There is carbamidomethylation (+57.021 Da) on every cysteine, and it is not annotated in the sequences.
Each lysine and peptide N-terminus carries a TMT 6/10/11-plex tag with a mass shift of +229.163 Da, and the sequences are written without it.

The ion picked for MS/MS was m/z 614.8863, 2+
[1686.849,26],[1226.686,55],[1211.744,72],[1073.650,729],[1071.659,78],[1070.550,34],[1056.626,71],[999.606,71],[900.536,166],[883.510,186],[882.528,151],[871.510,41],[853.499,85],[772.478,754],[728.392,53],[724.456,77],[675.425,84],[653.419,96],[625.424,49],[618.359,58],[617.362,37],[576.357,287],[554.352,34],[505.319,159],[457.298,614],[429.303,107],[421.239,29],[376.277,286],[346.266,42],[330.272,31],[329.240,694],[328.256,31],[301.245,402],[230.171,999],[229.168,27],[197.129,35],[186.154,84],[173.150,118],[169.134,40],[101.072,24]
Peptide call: VQPVAEK
Estimated confidence: 99%
PTMs: only the fixed ones
Molecular formula: C50[13C]8H99N11[15N]2O15
Matched intensity: 76%
Species: Cupriavidus necator
Measured neutral mass: 1227.758 Da
Cleavage: one end was not made by the enzyme
Identified fragments: 376.277 -> y1, 505.319 -> y2, 576.357 -> y3, 675.425 -> y4, 772.478 -> y5, 900.536 -> y6, 329.240 -> b1, 457.298 -> b2, 554.352 -> b3, 653.419 -> b4, 724.456 -> b5, 853.499 -> b6, 882.528 -> y6-H2O, 883.510 -> y6-NH3, 301.245 -> a1, 429.303 -> a2, 625.424 -> a4, 169.134 -> int. PV-CO, 197.129 -> int. PV, 101.072 -> imm Q, 230.171 -> intact tag

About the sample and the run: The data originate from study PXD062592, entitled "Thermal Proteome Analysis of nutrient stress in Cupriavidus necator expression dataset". The biological material was derived from Cupriavidus necator H16. Sample conditions: strain: H16; material: cells. Peptides were generated by digestion with trypsin. Spectra from Q Exactive. Fragment m/z values are singly charged equivalents where a charge could be assigned, and as recorded otherwise.